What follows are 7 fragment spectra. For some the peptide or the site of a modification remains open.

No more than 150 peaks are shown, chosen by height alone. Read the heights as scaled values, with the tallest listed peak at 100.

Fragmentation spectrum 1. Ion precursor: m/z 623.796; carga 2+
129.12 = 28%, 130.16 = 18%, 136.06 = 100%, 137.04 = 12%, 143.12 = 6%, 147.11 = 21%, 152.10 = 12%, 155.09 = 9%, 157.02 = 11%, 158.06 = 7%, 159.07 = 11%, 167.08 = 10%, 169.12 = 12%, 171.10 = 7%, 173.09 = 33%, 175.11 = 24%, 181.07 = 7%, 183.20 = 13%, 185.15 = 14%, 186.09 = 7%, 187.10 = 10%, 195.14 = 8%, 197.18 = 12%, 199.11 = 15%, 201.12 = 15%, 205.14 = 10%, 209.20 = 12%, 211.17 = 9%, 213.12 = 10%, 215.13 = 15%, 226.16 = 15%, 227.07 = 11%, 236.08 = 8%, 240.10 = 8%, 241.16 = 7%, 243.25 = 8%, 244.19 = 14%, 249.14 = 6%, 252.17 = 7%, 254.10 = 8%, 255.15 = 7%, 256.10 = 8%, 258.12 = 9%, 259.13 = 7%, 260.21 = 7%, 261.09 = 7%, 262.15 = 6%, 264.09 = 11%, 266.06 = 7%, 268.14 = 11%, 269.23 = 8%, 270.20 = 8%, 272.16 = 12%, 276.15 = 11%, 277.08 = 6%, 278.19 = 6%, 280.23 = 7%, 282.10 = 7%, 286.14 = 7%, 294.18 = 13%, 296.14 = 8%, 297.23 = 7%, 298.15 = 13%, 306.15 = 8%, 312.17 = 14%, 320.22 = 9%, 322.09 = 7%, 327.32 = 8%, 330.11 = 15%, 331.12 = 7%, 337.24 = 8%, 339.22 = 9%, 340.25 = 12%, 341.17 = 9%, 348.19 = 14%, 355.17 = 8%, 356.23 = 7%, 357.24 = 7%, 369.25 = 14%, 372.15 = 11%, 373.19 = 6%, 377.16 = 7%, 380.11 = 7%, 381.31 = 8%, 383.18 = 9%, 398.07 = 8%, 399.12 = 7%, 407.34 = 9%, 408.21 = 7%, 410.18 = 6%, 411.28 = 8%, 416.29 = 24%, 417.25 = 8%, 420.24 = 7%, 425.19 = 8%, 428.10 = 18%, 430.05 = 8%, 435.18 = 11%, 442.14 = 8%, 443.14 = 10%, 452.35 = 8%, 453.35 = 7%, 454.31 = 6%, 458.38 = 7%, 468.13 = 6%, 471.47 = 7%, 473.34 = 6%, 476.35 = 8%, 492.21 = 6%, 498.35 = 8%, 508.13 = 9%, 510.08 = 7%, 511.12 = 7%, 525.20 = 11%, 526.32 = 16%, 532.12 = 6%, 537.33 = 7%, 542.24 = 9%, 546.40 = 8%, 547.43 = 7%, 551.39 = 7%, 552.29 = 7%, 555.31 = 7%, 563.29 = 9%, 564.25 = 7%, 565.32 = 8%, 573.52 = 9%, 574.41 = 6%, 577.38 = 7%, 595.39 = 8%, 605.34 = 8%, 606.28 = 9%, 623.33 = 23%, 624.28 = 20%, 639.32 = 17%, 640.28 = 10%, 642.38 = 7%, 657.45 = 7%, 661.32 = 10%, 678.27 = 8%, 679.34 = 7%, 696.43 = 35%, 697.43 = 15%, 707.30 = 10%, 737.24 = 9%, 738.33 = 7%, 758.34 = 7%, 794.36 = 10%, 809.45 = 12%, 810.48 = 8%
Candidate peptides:
1) EPLLGPGS(+79.97)PGSR: high, 95%
Matched peaks: 175.11 y1, 199.11 a2, 312.17 a3, 322.09 b3-H2O, 340.25 b3, 416.29 y4, 417.25 y4 13C, 435.18 b4-H2O, 492.21 b5-H2O, 542.24 y6-H3PO4, 639.32 y7-H3PO4, 696.43 y8-H3PO4, 697.43 y8-H3PO4 13C, 737.24 y7, 794.36 y8, 809.45 y9-H3PO4

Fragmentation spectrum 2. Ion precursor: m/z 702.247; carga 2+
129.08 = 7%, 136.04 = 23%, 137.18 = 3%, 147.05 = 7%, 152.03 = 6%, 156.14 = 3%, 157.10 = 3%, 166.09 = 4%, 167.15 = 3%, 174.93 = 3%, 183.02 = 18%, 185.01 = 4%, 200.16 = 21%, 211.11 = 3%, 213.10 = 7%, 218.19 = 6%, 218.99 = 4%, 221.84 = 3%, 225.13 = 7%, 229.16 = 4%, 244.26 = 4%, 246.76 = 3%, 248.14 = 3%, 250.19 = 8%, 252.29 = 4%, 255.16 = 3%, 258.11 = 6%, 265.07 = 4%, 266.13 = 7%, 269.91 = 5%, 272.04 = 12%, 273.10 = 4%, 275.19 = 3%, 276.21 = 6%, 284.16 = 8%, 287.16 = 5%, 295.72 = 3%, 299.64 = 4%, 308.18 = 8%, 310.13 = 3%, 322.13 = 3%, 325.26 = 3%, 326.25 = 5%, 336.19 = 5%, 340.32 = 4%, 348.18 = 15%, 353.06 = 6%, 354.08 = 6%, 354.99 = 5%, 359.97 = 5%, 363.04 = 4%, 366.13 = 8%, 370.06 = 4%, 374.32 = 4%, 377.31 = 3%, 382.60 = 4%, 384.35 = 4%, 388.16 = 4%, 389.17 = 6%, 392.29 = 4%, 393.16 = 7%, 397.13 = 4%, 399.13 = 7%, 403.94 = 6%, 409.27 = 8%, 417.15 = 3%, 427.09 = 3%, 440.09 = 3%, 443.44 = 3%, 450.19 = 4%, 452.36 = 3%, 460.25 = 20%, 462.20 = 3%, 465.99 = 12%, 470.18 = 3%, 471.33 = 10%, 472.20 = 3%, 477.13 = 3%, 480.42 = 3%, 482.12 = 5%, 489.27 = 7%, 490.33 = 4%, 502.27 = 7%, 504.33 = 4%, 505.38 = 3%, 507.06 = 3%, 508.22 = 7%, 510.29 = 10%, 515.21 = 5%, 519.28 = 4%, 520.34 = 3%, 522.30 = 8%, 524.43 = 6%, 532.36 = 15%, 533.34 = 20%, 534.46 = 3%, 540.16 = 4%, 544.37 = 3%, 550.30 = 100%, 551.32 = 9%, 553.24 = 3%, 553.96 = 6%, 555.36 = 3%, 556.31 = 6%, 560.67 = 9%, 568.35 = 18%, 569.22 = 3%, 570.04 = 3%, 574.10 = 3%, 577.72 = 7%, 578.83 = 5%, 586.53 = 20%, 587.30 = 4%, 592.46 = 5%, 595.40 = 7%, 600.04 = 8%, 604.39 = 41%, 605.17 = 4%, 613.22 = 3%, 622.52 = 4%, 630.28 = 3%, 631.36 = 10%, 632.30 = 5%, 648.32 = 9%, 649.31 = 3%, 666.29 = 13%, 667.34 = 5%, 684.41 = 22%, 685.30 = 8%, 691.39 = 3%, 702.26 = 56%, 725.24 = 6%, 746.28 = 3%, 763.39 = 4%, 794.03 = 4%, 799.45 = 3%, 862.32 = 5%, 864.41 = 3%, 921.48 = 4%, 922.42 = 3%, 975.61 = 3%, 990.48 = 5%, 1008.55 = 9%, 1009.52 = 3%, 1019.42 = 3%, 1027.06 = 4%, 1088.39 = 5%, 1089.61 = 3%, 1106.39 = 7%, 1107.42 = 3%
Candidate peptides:
1) AQS(+79.97)GT(+79.97)DSSPEHK: moderate, 70%
2) AQSGT(+79.97)DSS(+79.97)PEHK: very low, 5%
3) AQS(+79.97)GTDSS(+79.97)PEHK: very low, 5%
Matched peaks under the best match: 147.05 y1, 183.02 b2-NH3, 200.16 b2, 284.16 y2, 326.25 b4-H3PO4, 507.06 b5-H3PO4, 510.29 y4, 666.29 y6-H2O, 684.41 y6, 685.30 y6 13C, 799.45 y7, 1106.39 y10-H3PO4, 1107.42 y10-H3PO4 13C

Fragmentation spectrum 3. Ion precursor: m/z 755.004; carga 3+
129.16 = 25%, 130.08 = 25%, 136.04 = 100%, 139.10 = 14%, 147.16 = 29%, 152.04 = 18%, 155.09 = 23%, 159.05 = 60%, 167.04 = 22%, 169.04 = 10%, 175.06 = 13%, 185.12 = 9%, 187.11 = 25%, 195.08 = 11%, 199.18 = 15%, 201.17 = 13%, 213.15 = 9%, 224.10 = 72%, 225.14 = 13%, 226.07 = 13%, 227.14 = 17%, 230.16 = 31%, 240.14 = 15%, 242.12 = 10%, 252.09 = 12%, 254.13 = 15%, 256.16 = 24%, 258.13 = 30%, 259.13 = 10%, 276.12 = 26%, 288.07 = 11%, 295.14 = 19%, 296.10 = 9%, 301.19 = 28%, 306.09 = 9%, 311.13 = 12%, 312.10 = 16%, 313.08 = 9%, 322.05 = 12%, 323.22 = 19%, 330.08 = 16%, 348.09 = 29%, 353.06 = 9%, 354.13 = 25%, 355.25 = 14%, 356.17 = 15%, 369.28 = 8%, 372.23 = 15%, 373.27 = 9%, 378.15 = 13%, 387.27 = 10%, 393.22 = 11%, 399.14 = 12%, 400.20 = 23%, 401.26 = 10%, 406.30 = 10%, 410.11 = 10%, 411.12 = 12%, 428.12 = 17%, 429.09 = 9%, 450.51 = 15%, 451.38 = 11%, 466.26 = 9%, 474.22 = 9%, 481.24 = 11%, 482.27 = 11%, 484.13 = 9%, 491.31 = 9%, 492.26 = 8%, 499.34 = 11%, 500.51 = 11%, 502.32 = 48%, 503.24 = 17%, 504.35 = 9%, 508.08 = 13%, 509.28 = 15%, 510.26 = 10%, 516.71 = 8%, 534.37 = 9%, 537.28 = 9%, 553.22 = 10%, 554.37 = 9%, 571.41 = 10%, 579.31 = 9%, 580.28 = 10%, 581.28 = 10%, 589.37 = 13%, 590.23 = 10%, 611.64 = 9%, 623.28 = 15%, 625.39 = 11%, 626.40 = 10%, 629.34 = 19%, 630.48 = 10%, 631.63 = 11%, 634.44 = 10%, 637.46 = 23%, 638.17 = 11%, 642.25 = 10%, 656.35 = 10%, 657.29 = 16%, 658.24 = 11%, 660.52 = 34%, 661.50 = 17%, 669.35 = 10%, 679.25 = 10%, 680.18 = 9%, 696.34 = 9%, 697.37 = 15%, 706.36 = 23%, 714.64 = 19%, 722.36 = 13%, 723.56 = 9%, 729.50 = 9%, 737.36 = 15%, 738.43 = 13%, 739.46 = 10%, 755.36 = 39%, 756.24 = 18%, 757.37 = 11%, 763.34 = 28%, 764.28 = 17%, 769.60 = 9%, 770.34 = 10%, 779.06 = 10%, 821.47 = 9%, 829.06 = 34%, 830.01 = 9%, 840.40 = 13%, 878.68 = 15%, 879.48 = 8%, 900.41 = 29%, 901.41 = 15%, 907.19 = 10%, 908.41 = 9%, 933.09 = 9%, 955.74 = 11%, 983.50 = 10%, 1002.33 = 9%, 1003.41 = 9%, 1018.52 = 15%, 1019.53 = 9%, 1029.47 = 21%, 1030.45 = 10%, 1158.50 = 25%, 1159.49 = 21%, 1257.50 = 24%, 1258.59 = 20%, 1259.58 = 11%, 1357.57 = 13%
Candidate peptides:
1) SVS(+79.97)PGVTQAVVEEHCASPEEK: high, 95%
Matched peaks: 129.16 y1-H2O, 147.16 y1, 159.05 a2, 187.11 b2, 256.16 b3-H3PO4, 258.13 y2-H2O, 276.12 y2, 354.13 b3, 502.32 y4, 503.24 y4 13C, 509.28 b6-H3PO4, 589.37 y5, 629.34 y11^2, 660.52 y6 or y19-H3PO4^3, 763.34 y7, 764.28 y7 13C, 829.06 y15^2, 878.68 y16^2, 900.41 y8, 901.41 y8 13C, 907.19 y17^2, 1029.47 y9, 1030.45 y9 13C, 1158.50 y10, 1159.49 y10 13C, 1257.50 y11, 1258.59 y11 13C

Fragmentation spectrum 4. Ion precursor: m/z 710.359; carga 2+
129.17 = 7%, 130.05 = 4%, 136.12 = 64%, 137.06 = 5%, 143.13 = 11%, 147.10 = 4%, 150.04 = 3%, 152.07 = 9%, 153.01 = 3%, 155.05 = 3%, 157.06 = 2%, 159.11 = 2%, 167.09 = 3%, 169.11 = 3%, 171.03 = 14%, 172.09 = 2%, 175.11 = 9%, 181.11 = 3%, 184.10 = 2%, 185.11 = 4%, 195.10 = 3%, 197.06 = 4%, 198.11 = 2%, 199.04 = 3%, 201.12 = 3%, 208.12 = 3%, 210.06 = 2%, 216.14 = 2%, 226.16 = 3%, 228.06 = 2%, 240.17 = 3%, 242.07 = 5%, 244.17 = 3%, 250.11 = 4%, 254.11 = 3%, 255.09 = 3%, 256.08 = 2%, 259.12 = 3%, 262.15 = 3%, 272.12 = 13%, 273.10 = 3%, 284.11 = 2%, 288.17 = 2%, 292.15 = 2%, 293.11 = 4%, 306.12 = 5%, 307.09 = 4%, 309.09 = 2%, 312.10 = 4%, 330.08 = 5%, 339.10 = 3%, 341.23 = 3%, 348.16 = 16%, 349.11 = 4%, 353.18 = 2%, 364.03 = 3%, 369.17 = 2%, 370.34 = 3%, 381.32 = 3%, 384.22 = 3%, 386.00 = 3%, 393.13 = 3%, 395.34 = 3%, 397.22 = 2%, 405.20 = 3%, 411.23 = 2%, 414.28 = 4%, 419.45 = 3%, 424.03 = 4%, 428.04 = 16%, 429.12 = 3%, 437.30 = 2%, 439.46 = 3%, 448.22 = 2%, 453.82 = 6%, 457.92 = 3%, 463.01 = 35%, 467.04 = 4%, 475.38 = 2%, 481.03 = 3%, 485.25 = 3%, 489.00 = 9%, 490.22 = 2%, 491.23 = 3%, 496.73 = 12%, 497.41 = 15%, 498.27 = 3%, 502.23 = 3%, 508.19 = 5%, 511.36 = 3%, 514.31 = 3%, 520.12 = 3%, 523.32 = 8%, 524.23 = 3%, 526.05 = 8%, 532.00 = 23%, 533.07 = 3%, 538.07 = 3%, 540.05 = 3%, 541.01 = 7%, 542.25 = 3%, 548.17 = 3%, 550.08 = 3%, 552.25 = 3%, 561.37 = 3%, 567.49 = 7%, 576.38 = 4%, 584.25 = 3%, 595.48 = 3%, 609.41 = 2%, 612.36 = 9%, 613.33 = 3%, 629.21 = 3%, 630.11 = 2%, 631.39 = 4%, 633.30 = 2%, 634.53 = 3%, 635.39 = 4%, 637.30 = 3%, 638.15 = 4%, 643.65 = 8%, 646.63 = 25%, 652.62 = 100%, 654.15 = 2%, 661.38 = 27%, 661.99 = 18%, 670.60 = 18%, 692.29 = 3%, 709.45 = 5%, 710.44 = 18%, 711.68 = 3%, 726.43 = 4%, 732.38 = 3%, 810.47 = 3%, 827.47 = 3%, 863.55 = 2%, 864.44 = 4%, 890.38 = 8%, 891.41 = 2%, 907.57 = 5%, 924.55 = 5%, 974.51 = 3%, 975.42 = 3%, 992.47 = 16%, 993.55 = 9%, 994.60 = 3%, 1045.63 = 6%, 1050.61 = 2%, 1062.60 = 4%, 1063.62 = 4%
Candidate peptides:
1) GLASS(+79.97)PTGGALRPR: high, 95%
Matched peaks: 143.13 a2, 171.03 b2, 175.11 y1, 242.07 b3, 272.12 y2, 411.23 y3-NH3, 463.01 y9^2, 497.41 y10-H3PO4^2, 523.32 y4-H2O, 612.36 y5, 613.33 y5 13C, 661.38 p-H3PO4^2, 726.43 y7, 810.47 y8-NH3, 827.47 y8, 924.55 y9, 992.47 b11, 1050.61 b12-H3PO4

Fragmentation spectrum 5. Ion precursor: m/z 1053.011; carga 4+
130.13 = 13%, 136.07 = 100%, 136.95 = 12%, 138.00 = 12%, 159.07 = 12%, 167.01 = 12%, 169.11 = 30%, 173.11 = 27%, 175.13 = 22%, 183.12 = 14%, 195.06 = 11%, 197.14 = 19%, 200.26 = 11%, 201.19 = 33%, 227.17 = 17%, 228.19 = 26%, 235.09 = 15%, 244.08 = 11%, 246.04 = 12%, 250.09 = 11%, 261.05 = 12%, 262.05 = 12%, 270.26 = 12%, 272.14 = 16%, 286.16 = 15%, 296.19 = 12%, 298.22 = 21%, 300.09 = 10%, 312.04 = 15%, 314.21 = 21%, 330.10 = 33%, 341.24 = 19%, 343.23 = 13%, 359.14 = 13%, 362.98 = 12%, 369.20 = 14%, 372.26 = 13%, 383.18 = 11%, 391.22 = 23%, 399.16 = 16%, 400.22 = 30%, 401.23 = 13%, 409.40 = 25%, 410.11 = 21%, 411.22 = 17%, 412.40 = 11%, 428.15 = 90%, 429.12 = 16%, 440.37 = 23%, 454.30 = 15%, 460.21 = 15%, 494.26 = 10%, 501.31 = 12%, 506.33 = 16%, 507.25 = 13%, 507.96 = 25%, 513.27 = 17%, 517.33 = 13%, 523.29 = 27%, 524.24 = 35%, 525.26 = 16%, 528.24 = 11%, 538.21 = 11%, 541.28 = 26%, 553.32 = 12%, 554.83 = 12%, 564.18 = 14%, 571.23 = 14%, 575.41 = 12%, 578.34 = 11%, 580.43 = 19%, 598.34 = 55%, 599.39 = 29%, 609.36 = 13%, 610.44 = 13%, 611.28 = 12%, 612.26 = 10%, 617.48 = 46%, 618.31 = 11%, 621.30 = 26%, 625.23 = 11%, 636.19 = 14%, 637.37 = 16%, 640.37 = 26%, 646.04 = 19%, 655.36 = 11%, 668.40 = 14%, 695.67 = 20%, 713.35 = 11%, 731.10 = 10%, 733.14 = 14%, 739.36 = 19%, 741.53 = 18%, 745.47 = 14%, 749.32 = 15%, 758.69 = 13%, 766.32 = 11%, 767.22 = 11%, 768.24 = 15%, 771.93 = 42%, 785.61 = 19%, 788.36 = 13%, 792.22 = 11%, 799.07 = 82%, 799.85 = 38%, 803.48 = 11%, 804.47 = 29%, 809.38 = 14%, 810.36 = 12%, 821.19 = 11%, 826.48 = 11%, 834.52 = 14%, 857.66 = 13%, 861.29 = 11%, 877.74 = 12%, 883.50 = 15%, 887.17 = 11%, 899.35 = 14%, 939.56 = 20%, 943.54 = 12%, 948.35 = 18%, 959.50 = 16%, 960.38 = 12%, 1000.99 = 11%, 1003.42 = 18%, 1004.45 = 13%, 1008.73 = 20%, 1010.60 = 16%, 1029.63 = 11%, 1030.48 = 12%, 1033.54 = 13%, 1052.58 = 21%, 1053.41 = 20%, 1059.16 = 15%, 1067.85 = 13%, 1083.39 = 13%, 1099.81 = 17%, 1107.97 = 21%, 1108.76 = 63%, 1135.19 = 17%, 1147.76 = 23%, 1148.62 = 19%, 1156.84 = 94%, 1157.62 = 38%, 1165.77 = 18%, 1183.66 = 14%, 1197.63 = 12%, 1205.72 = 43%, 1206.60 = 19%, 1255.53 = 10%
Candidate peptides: none found

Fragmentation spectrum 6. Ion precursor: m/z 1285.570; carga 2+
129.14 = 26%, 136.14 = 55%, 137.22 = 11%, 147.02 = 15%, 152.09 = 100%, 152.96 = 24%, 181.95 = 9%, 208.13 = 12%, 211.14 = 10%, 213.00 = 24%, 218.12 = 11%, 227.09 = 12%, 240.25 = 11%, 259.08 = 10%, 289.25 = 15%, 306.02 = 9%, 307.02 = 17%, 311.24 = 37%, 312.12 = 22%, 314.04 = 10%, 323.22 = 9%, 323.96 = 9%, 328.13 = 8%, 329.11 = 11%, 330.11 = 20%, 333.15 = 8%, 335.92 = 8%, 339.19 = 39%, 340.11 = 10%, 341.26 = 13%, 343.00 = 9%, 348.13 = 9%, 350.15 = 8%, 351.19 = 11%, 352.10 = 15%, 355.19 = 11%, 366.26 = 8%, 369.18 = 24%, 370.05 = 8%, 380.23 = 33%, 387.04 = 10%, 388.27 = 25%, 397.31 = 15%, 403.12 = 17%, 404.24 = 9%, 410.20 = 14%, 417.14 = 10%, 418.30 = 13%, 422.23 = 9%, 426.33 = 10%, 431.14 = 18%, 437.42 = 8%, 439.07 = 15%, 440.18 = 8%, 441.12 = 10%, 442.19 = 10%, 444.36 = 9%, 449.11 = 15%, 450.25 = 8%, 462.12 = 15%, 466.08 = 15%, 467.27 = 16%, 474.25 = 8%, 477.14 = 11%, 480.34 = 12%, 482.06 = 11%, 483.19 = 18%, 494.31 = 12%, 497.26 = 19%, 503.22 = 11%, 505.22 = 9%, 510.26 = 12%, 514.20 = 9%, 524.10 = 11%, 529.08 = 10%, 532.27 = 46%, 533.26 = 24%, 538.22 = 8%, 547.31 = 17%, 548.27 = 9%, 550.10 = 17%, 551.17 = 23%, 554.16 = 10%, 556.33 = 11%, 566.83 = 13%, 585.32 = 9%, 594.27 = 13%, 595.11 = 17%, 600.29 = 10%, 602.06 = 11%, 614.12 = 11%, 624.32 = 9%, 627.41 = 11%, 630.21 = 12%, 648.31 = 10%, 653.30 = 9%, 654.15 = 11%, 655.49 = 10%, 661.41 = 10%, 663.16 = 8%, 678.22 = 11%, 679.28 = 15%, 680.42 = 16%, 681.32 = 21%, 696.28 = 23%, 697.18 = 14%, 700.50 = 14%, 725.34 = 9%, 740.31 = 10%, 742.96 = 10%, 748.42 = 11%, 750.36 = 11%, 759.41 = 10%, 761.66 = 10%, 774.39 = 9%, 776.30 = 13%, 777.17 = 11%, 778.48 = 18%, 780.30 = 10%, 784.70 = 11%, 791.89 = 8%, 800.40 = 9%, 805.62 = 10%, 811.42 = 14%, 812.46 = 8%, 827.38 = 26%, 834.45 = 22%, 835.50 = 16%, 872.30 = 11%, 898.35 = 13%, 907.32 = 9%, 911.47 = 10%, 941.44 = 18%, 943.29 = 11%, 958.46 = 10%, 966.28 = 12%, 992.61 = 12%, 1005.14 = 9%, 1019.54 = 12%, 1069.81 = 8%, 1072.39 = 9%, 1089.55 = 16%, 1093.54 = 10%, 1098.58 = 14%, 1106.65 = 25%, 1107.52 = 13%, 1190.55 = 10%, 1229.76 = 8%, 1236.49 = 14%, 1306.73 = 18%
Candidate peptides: unidentified

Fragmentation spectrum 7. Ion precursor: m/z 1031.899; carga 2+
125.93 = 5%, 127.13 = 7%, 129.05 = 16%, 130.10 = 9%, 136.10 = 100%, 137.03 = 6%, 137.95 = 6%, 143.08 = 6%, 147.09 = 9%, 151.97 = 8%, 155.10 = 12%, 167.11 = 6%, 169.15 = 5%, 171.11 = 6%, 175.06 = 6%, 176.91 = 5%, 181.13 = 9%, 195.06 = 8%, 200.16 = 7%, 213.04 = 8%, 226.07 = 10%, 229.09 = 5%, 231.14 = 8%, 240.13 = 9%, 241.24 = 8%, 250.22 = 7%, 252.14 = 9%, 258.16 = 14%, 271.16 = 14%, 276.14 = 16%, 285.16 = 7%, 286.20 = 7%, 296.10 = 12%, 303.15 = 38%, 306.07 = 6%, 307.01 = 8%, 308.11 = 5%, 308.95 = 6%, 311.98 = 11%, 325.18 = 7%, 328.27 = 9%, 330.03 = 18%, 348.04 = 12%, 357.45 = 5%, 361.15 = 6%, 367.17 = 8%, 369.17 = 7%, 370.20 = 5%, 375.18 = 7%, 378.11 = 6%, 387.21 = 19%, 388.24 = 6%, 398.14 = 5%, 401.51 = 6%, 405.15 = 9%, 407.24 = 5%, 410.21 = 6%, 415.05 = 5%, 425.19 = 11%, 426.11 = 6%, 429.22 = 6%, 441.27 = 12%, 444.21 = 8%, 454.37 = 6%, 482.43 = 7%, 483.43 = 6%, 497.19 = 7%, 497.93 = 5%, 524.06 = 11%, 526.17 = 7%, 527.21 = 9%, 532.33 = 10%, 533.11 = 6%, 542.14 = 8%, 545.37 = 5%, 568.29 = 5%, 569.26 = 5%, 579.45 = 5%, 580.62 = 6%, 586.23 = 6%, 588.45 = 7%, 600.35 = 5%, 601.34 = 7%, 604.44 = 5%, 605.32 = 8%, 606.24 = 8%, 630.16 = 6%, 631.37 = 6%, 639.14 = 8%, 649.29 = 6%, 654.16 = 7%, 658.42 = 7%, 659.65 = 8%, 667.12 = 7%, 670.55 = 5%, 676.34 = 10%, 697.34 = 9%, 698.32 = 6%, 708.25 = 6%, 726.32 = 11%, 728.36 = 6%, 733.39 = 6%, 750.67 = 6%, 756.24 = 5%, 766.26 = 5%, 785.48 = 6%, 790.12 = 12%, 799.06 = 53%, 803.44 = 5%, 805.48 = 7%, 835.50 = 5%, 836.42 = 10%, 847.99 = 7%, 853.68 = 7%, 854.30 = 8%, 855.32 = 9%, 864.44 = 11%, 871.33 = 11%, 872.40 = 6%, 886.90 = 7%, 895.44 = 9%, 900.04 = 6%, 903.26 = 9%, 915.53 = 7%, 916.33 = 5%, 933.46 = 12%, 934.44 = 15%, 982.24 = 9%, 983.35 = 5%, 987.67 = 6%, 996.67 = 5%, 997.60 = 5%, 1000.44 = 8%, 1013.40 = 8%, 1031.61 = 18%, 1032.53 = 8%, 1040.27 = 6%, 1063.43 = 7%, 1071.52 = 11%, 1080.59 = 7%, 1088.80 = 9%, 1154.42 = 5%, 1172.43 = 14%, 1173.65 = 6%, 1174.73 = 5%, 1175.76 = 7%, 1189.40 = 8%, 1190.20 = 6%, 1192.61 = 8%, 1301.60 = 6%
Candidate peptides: no peptide assigned

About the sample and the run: The sample analysed here came from Mus musculus. The peptides were measured on Orbitrap Fusion Lumos. Fragments were measured at unit resolution, so match them within 0.5 m/z.